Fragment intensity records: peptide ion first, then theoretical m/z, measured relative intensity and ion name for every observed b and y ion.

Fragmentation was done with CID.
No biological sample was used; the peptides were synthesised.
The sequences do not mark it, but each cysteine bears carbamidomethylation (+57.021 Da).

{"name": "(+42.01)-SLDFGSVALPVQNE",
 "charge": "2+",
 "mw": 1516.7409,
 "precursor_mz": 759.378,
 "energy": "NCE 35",
 "peaks": {"262.103": [0.02, "y2"],"358.161": [0.03, "b3"],"390.162": [0.04, "y3"],"505.229": [0.05, "b4"],"562.251": [0.08, "b5"],"586.283": [1.00, "y5"],"649.283": [0.07, "b6"],"699.367": [0.44, "y6"],"748.351": [0.06, "b7"],"770.404": [0.15, "y7"],"819.388": [0.55, "b8"],"869.473": [0.07, "y8"],"932.472": [0.64, "b9"],"956.505": [0.03, "y9"],"1013.526": [0.08, "y10"],"1128.594": [0.03, "b11"],"1160.595": [0.02, "y11"],"1256.652": [0.02, "b12"]}}

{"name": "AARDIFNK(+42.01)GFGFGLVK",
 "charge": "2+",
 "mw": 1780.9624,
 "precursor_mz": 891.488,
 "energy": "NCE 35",
 "peaks": {"299.183": [0.17, "b3"],"359.265": [0.05, "y3"],"414.210": [0.27, "b4"],"416.287": [0.40, "y4"],"508.270": [0.14, "b9(2+)"],"527.294": [0.31, "b5"],"554.811": [0.03, "y10(2+)"],"563.355": [0.26, "y5"],"581.804": [0.20, "b10(2+)"],"610.315": [0.10, "b11(2+)"],"620.377": [0.43, "y6"],"628.345": [0.03, "y11(2+)"],"674.362": [0.59, "b6"],"683.849": [0.19, "b12(2+)"],"684.887": [0.20, "y12(2+)"],"712.359": [0.68, "b13(2+)"],"742.401": [0.27, "y13(2+)"],"767.445": [0.28, "y7"],"768.902": [0.38, "b14(2+)"],"788.405": [0.65, "b7"],"818.436": [0.42, "b15(2+)"],"820.451": [0.31, "y14(2+)"],"824.466": [0.66, "y8"],"855.970": [0.24, "y15(2+)"],"958.510": [1.00, "b8"],"994.572": [0.36, "y9"],"1015.532": [0.55, "b9"],"1108.615": [0.39, "y10"],"1162.600": [0.87, "b10"],"1219.622": [0.43, "b11"],"1255.683": [0.34, "y11"],"1366.690": [0.59, "b12"],"1368.767": [0.37, "y12"],"1423.712": [0.31, "b13"],"1483.794": [0.09, "y13"],"1536.796": [0.99, "b14"],"1635.864": [0.90, "b15"]}}

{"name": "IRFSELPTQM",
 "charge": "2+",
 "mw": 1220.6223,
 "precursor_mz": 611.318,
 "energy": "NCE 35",
 "peaks": {"270.192": [0.03, "b2"],"278.117": [0.05, "y2"],"379.165": [0.02, "y3"],"422.240": [0.02, "b7(2+)"],"472.764": [0.05, "b8(2+)"],"476.217": [0.79, "y4"],"504.293": [0.02, "b4"],"536.793": [0.43, "b9(2+)"],"554.776": [0.03, "y9(2+)"],"589.301": [0.15, "y5"],"633.336": [0.16, "b5"],"718.344": [0.01, "y6"],"746.420": [1.00, "b6"],"843.472": [0.02, "b7"],"944.520": [0.10, "b8"],"952.444": [0.05, "y8"],"1072.579": [0.05, "b9"]}}